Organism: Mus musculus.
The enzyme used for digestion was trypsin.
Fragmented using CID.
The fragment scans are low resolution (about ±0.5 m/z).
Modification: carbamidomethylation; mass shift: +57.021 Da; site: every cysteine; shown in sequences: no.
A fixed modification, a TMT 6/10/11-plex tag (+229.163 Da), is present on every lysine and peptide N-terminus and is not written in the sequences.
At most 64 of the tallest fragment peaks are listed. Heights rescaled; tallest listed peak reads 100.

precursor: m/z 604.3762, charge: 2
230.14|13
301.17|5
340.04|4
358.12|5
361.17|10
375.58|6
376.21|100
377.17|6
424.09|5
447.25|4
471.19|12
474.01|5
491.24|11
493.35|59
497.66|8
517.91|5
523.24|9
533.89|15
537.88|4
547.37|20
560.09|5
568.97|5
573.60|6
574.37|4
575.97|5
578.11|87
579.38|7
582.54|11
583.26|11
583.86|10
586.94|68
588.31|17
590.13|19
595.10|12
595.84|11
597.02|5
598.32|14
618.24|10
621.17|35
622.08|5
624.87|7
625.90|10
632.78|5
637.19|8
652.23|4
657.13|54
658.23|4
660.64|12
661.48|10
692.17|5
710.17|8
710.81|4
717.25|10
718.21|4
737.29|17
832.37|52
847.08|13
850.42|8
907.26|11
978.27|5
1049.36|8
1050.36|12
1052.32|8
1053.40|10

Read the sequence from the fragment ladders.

Precursor (2+) at m/z 604.3762: neutral mass 1206.738 Da.

From a start of water plus a proton (19.018), the y ions read from the C-terminal end:
y1 376.21: +357.19 = K(+229.16)
y2 491.24: +115.03 = D
y3 590.13: +98.89 = V
y4 737.29: +147.16 = F
y5 850.42: +113.13 = L/I
Step from the last y ion to MH+: 357.33 = possibly Q, or A + G, after taking off the terminal +229.16

In the b series, reading runs from the N-terminus and begins at a proton (1.007):
b1 301.17: +300.16 = A with the terminal +229.16
b3 471.19: +170.02 = possibly A + V, or G + L/I
b4 618.24: +147.05 = F
b5 717.25: +99.01 = V
b6 832.37: +115.12 = D
Final b -> MH+ less water: 357.36 = K(+229.16)

The complement of y 850.42 lies 57.16 from b 301.17: G

The peptide assignment is AGLFVDK, for which the calculated mass is 1206.738 Da. Caveat: nothing in these steps tells L from I.

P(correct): 0.99
What each peak is:
| m/z | ion |
|---|---|
| 301.17 | b1 |
| 340.04 | b2-H2O |
| 376.21 | y1 |
| 377.17 | y1 iso1 |
| 471.19 | b3 |
| 491.24 | y2 |
| 590.13 | y3 |
| 595.10 | precursor-H2O 2+ |
| 618.24 | b4 |
| 717.25 | b5 |
| 718.21 | b5 iso1 |
| 737.29 | y4 |
| 832.37 | b6 |
| 850.42 | y5 |